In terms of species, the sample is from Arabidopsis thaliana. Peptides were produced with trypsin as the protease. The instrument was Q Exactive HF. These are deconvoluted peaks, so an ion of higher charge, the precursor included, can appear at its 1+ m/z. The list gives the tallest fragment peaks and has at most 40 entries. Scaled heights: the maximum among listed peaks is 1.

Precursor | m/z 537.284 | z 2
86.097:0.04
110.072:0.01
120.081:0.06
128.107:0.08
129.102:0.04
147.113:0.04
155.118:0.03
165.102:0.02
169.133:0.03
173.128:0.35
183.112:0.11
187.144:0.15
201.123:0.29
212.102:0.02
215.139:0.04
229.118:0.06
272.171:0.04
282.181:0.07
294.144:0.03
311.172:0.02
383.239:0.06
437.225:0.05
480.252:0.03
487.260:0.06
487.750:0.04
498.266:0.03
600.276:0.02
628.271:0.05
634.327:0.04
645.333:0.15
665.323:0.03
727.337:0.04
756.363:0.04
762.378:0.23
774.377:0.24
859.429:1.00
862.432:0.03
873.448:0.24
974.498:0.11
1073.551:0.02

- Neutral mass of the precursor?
  The value is 1072.553 Da, the product of (m/z − 1.00728) and 2.

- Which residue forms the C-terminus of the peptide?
  K, lysine.

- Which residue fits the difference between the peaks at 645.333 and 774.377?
  The residue mass of glutamate (E) is 129.043, which matches the gap of 129.044.

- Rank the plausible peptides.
  VTVEFDHVK [99%]

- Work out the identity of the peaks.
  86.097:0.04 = n/a
110.072:0.01 = H immonium
120.081:0.06 = F immonium
128.107:0.08 = n/a
129.102:0.04 = y(1)-H2O
147.113:0.04 = y(1)
155.118:0.03 = n/a
165.102:0.02 = n/a
169.133:0.03 = n/a
173.128:0.35 = a(2)
183.112:0.11 = b(2)-H2O
187.144:0.15 = n/a
201.123:0.29 = b(2)
212.102:0.02 = n/a
215.139:0.04 = n/a
229.118:0.06 = internal-VE
272.171:0.04 = n/a
282.181:0.07 = b(3)-H2O
294.144:0.03 = n/a
311.172:0.02 = n/a
383.239:0.06 = y(3)
437.225:0.05 = y(7)²⁺
480.252:0.03 = y(4)-H2O
487.260:0.06 = n/a
487.750:0.04 = y(8)²⁺
498.266:0.03 = y(4)
600.276:0.02 = n/a
628.271:0.05 = n/a
634.327:0.04 = n/a
645.333:0.15 = y(5)
665.323:0.03 = n/a
727.337:0.04 = n/a
756.363:0.04 = y(6)-H2O
762.378:0.23 = n/a
774.377:0.24 = y(6)
859.429:1.00 = n/a
862.432:0.03 = n/a
873.448:0.24 = y(7)
974.498:0.11 = y(8)
1073.551:0.02 = n/a

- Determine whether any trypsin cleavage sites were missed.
  No.

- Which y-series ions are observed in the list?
  y1, y3, y4, y5, y6, y7 and y8.